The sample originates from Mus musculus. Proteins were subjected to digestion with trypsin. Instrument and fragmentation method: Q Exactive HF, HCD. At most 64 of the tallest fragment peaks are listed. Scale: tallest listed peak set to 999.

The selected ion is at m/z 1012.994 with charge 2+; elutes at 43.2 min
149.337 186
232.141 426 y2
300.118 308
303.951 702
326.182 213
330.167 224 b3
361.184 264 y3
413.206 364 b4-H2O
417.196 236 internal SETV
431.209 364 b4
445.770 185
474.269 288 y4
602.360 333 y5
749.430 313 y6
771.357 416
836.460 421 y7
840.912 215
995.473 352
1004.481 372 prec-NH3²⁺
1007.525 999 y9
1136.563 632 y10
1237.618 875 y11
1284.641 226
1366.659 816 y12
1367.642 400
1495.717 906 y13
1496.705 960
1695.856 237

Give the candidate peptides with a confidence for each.
LSETVEETEGNSFKLEGR 99%

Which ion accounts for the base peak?
Assignment for m/z 1007.525: y9, i.e. the last 9 residues (GNSFKLEGR), charge 1+.

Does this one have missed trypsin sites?
It contains 1, located after K14.